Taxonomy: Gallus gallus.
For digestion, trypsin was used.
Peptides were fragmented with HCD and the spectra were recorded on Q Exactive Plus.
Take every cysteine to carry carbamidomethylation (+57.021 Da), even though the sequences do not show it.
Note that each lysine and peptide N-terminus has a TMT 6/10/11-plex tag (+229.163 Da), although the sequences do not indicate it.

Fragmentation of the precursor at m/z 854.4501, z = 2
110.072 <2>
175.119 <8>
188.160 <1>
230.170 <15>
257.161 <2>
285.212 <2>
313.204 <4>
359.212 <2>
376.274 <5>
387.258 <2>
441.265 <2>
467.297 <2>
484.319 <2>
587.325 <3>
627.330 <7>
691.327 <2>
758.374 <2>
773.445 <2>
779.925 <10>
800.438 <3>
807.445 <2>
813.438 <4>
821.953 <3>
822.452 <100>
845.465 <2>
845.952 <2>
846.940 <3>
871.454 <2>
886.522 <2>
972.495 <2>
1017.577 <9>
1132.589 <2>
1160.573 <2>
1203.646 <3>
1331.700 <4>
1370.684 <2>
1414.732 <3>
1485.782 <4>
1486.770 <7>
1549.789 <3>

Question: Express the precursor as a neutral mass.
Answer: Mass (neutral) 1706.886 Da, computed as (m/z − 1.00728) × 2.

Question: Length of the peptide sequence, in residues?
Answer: Its length is 13 residues.

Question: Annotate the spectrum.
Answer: 175.119 y(1); 484.319 y(4); 773.445 y(7); 886.522 y(8); 1017.577 y(9); 1132.589 y(10); 1203.646 y(11); 1331.700 y(12); 691.327 b(4); 257.161 y(2)-NH3; 467.297 y(4)-NH3; 441.265 b(2)-CH4SO; 627.330 b(4)-CH4SO; 758.374 b(5)-CH4SO; 871.454 b(6)-CH4SO; 972.495 b(7)-CH4SO; 1160.573 b(9)-CH4SO; 822.452 p-CH4SO^2+; 845.952 p-NH3^2+; 230.170 intact tag

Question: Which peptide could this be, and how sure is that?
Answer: M[Oxidation]QADMLTTSPLVR, probability 0.99

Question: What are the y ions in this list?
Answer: y1, y4, y7, y8, y9, y10, y11 and y12.

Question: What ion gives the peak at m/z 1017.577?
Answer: m/z 1017.577 represents y(9), namely the last 9 residues (MLTTSPLVR), charge 1+.

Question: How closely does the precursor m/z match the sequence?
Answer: Theoretical m/z = 854.4522, thus error = -2.4 ppm.

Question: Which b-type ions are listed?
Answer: b4.